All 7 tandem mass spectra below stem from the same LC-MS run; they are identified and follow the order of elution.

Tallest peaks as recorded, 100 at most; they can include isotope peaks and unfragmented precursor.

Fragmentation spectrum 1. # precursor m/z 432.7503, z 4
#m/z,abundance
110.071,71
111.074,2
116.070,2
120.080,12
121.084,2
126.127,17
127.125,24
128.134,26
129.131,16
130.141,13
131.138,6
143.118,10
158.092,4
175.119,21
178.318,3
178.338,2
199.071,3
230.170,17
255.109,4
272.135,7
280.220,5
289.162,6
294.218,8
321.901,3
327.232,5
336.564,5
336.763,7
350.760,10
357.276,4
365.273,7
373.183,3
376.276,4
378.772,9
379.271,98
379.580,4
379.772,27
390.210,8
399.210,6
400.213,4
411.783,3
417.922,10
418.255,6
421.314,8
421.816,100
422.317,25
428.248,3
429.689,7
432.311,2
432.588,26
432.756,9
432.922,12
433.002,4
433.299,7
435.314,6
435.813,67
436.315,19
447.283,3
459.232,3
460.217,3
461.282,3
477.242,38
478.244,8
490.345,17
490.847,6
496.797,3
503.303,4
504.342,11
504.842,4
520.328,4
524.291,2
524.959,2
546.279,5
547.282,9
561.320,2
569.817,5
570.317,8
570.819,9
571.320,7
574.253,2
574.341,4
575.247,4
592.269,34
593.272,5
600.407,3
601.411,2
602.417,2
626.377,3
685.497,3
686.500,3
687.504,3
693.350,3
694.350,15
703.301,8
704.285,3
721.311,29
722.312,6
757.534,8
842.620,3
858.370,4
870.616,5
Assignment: [TMT6plex]-K[TMT6plex]LGIHEDSTNR
Confidence in the match: 99%
Mods: a TMT 6/10/11-plex tag on the N-terminus and a TMT 6/10/11-plex tag on K1 | Share of listed intensity explained: 62% | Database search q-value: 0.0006 | From protein: Heat shock protein HSP 90-beta (HSP90AB1, P08238)
Matched peaks:
- 110.071: imm. H
- 111.074: imm. H M+1
- 126.127: reporter ion
- 127.125: reporter ion
- 128.134: reporter ion
- 129.131: reporter ion
- 130.141: reporter ion
- 131.138: reporter ion
- 158.092: y1-NH3
- 175.119: y1
- 230.170: tag ion
- 272.135: y2-NH3
- 289.162: y2
- 294.218: b1(2+)
- 336.564: b5(3+)
- 350.760: b2(2+)
- 373.183: y3-NH3
- 379.271: b3(2+)
- 379.580: b6(3+)
- 379.772: b3(2+) M+1
- 390.210: y3
- 417.922: b7(3+)
- 418.255: b7(3+) M+1
- 428.248: precursor-H2O(4+)
- 429.689: y7(2+)
- 435.813: b4(2+)
- 436.315: b4(2+) M+1
- 459.232: y4-H2O
- 460.217: y4-NH3
- 477.242: y4
- 478.244: y4 M+1
- 504.342: b5(2+)
- 504.842: b5(2+) M+1
- 574.253: y5-H2O
- 575.247: y5-NH3
- 592.269: y5
- 593.272: y5 M+1
- 626.377: b7(2+)
- 703.301: y6-H2O
- 704.285: y6-NH3
- 721.311: y6
- 722.312: y6 M+1
- 757.534: b3
- 842.620: a4
- 858.370: y7
- 870.616: b4

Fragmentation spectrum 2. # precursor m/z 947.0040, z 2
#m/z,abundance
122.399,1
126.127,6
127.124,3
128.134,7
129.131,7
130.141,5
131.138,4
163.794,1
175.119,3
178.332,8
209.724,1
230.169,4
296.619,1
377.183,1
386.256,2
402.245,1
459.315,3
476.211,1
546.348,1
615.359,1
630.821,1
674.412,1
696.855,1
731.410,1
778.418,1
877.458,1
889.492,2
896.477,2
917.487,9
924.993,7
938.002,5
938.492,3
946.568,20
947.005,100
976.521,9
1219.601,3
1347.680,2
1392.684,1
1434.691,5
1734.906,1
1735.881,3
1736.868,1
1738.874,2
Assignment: TK[TMT6plex]SQGGEPTYNVAVGR
Confidence in the match: 99%
Mods: a TMT 6/10/11-plex tag on K2 | Share of listed intensity explained: 79% | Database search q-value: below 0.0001 | From protein: Profilin-2 (PFN2, P35080)
Matched peaks:
- 126.127: reporter ion
- 127.124: reporter ion
- 128.134: reporter ion
- 129.131: reporter ion
- 130.141: reporter ion
- 131.138: reporter ion
- 175.119: y1
- 230.169: tag ion
- 377.183: int(YNV)
- 402.245: y4
- 459.315: b2
- 476.211: int(PTYN)
- 546.348: b3
- 615.359: y6
- 630.821: b10-H2O(2+)
- 674.412: b4
- 696.855: b11(2+)
- 778.418: y7
- 889.492: a7
- 896.477: y15(2+)
- 917.487: b7
- 938.002: precursor-H2O(2+)
- 938.492: precursor-NH3(2+)
- 947.005: precursor(2+)
- 976.521: y9
- 1219.601: y12
- 1347.680: y13
- 1392.684: b11
- 1434.691: y14

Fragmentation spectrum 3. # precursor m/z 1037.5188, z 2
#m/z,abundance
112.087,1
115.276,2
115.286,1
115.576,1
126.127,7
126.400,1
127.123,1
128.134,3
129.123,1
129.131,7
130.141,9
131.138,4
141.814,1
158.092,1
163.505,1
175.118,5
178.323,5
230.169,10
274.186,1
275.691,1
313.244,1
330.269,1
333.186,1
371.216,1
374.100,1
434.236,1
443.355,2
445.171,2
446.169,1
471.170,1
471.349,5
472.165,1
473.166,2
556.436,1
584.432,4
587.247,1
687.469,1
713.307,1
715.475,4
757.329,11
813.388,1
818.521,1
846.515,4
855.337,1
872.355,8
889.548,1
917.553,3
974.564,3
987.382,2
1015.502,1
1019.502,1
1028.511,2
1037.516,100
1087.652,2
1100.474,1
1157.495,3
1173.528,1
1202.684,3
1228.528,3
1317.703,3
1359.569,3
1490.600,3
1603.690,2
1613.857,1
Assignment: K[TMT6plex]LLMMAGIDDC[Carbamidomethyl]YTSAR
Confidence in the match: 99%
Mods: a TMT 6/10/11-plex tag on K1 and carbamidomethylation on C11 | Share of listed intensity explained: 89% | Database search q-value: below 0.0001 | From protein: Small ribosomal subunit protein uS5 (RPS2, P15880)
Matched peaks:
- 112.087: imm. R-NH3
- 126.127: reporter ion
- 127.123: reporter ion
- 128.134: reporter ion
- 129.131: reporter ion
- 130.141: reporter ion
- 131.138: reporter ion
- 158.092: y1-NH3
- 175.118: y1
- 230.169: tag ion
- 330.269: a1
- 333.186: y3
- 434.236: y4
- 443.355: a2
- 471.349: b2
- 556.436: a3
- 584.432: b3
- 715.475: b4
- 757.329: y6
- 818.521: a5
- 846.515: b5
- 855.337: y7-NH3
- 872.355: y7
- 917.553: b6
- 974.564: b7
- 987.382: y8
- 1028.511: precursor-H2O(2+)
- 1037.516: precursor(2+)
- 1087.652: b8
- 1100.474: y9
- 1157.495: y10
- 1202.684: b9
- 1228.528: y11
- 1317.703: b10
- 1359.569: y12
- 1490.600: y13
- 1603.690: y14

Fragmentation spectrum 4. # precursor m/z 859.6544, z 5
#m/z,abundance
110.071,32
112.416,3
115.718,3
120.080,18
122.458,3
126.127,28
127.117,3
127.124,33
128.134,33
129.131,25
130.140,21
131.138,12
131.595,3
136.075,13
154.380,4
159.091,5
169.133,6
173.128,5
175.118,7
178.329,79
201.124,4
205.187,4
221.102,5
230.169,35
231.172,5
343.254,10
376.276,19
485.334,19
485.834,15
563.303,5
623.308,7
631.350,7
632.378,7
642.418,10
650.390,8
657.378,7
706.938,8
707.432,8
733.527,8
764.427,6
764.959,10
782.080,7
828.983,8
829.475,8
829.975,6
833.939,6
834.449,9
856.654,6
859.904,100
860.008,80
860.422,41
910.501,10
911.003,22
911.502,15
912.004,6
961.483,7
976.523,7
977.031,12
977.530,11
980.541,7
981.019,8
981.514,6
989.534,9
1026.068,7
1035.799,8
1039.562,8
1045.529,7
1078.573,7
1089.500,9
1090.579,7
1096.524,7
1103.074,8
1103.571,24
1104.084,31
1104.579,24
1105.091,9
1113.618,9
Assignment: [TMT6plex]-LWLFGYDEQRQPLTVEHMYEDISQDHVK[TMT6plex]K[TMT6plex] picked at isotope +2
Confidence in the match: 85%
Mods: a TMT 6/10/11-plex tag on the N-terminus, a TMT 6/10/11-plex tag on K28 and a TMT 6/10/11-plex tag on K29 | Share of listed intensity explained: 41% | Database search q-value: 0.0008 | From protein: Ubiquitin-like-conjugating enzyme ATG3 (ATG3, Q9NT62)
Matched peaks:
- 110.071: imm. H
- 120.080: imm. F
- 126.127: reporter ion
- 127.124: reporter ion
- 128.134: reporter ion
- 129.131: reporter ion
- 130.140: reporter ion
- 131.138: reporter ion
- 136.075: imm. Y
- 159.091: imm. W
- 230.169: tag ion
- 231.172: tag ion M+1
- 343.254: b1
- 376.276: y1
- 485.334: y4(2+)
- 485.834: y4(2+) M+1
- 642.418: b3
- 650.390: y7(2+)
- 706.938: y8(2+)
- 733.527: y2
- 828.983: y10(2+)
- 910.501: y11(2+)
- 911.003: y11(2+) M+1
- 911.502: y11(2+) M+2
- 912.004: y11(2+) M+3
- 1103.074: b16(2+)
- 1103.571: b16(2+) M+1

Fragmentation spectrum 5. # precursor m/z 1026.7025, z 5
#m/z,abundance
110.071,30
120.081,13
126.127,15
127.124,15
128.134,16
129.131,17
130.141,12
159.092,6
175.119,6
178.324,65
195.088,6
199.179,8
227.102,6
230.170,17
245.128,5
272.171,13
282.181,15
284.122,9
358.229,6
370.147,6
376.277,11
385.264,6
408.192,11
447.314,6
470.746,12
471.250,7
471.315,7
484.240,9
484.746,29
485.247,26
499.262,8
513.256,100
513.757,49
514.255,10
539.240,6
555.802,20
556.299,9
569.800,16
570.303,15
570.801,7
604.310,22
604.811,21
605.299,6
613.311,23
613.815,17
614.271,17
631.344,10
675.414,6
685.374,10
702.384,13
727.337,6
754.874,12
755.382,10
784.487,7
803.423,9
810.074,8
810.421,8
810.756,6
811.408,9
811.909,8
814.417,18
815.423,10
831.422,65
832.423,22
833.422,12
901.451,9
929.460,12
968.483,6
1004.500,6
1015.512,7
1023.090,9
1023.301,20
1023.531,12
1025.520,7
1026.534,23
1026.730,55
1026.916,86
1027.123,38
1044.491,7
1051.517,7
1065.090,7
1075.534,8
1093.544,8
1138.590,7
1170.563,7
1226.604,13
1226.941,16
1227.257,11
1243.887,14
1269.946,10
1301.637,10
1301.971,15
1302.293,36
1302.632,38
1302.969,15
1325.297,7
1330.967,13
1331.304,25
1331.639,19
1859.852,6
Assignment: [TMT6plex]-QLC[Carbamidomethyl]AEHGISPEGIVEEFATEGTDRK[TMT6plex]DVFFYQADDEHYIPR picked at isotope +2
Confidence in the match: 90%
Mods: a TMT 6/10/11-plex tag on the N-terminus, carbamidomethylation on C3 and a TMT 6/10/11-plex tag on K25 | Share of listed intensity explained: 50% | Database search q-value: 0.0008
Matched peaks:
- 110.071: imm. H
- 120.081: imm. F
- 126.127: reporter ion
- 127.124: reporter ion
- 128.134: reporter ion
- 129.131: reporter ion
- 130.141: reporter ion
- 175.119: y1
- 195.088: int(HG)
- 227.102: int(PE)
- 230.170: tag ion
- 272.171: y2
- 284.122: int(PEG)
- 358.229: b1
- 385.264: y3
- 471.315: b2
- 484.746: b6(2+)
- 485.247: b6(2+) M+1
- 513.256: b7(2+)
- 513.757: b7(2+) M+1
- 514.255: b7(2+) M+2
- 569.800: b8(2+)
- 570.303: b8(2+) M+1
- 570.801: b8(2+) M+2
- 604.310: b9-H2O(2+)
- 604.811: b9-H2O(2+) M+1
- 613.311: b9(2+)
- 613.815: b9(2+) M+1
- 631.344: b3
- 685.374: y5
- 702.384: b4
- 754.874: b12(2+)
- 755.382: b12(2+) M+1
- 810.074: y17(3+)
- 811.408: b13(2+)
- 811.909: b13(2+) M+1
- 814.417: y6
- 815.423: y6 M+1
- 831.422: b5
- 832.423: b5 M+1
- 833.422: b5 M+2
- 929.460: y7
- 968.483: b6
- 1044.491: y8
- 1093.544: y25(3+)
- 1138.590: b8
- 1301.637: y31(3+)
- 1301.971: y31(3+) M+1

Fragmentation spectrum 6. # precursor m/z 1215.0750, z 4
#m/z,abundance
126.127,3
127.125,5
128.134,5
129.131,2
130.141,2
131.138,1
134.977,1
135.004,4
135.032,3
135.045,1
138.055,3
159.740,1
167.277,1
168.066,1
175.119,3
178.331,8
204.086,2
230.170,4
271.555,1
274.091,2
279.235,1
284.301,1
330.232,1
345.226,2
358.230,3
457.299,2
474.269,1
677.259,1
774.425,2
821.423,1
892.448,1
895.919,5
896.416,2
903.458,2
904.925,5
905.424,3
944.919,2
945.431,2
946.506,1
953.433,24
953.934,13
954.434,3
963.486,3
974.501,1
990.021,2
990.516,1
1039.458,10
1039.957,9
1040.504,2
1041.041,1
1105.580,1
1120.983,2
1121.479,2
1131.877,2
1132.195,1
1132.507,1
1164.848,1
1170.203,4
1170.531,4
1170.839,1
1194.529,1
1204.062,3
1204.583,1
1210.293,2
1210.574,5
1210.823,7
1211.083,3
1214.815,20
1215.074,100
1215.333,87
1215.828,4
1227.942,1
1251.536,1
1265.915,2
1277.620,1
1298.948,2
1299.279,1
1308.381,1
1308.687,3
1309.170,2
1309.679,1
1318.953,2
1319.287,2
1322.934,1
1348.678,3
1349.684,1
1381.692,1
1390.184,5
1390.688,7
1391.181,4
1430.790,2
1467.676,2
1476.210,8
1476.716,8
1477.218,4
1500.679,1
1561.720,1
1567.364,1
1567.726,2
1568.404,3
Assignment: [TMT6plex]-QVSTEEAQAWC[Carbamidomethyl]RDN[Deamidated]GDYPYFETSAK[TMT6plex]DATNVAAAFEEAVR picked at isotope +1
Confidence in the match: 90%
Mods: a TMT 6/10/11-plex tag on the N-terminus, carbamidomethylation on C11, deamidation on N14 and a TMT 6/10/11-plex tag on K25 | Share of listed intensity explained: 40% | From protein: Ras-related protein Rab-9A (RAB9A, P51151)
Matched peaks:
- 126.127: reporter ion
- 127.125: reporter ion
- 128.134: reporter ion
- 129.131: reporter ion
- 130.141: reporter ion
- 131.138: reporter ion
- 175.119: y1
- 230.170: tag ion
- 330.232: a1
- 345.226: y3
- 358.230: b1
- 457.299: b2
- 474.269: y4
- 774.425: b5
- 821.423: y7
- 892.448: y8
- 895.919: b13(2+)
- 896.416: b13(2+) M+1
- 903.458: b6
- 944.919: b14-NH3(2+)
- 946.506: y16(2+)
- 953.433: b14(2+)
- 953.934: b14(2+) M+1
- 954.434: b14(2+) M+2
- 963.486: y9
- 974.501: b7
- 990.021: y17(2+)
- 990.516: y17(2+) M+1
- 1039.458: b16(2+)
- 1039.957: b16(2+) M+1
- 1120.983: b17(2+)
- 1121.479: b17(2+) M+1
- 1131.877: b25(3+)
- 1170.203: b26(3+)
- 1170.531: b26(3+) M+1
- 1210.574: precursor-NH3(4+)
- 1210.823: precursor-NH3(4+) M+1
- 1211.083: precursor-NH3(4+) M+2
- 1308.687: y22(2+)
- 1348.678: y13
- 1349.684: y13 M+1
- 1381.692: y23-NH3(2+)
- 1390.184: y23(2+)
- 1390.688: y23(2+) M+1
- 1391.181: y23(2+) M+2
- 1467.676: y25-NH3(2+)
- 1476.210: y25(2+)
- 1476.716: y25(2+) M+1
- 1477.218: y25(2+) M+2

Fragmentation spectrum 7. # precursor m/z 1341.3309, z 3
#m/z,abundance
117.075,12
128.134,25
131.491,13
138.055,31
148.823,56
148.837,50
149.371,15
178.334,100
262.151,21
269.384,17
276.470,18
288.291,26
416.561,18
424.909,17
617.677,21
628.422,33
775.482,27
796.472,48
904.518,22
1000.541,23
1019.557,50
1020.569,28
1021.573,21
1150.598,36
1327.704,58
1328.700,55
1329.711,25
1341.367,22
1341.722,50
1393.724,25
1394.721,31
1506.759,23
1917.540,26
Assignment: [TMT6plex]-TLLAFEDMLENPLNSTQWMNDPETGPVMLQISR picked at isotope +2
Confidence in the match: 90%
Mods: a TMT 6/10/11-plex tag on the N-terminus | Share of listed intensity explained: 43% | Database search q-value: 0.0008 | From protein: Ubiquitin-associated domain-containing protein 1 (UBAC1, Q9BSL1)
Matched peaks:
- 128.134: reporter ion
- 262.151: y2
- 628.422: b4
- 775.482: b5
- 904.518: b6
- 1000.541: y9
- 1019.557: b7
- 1020.569: b7 M+1
- 1021.573: b7 M+2
- 1150.598: b8
- 1327.704: y12
- 1328.700: y12 M+1
- 1329.711: y12 M+2
- 1506.759: b11

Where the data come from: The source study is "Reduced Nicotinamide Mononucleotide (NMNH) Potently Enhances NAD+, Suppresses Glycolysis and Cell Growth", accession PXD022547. The sample derives from Homo sapiens. Experimental condition: material: cultured cells. Cleavage enzyme: trypsin. Instrument = Orbitrap Fusion Lumos; fragmentation = HCD.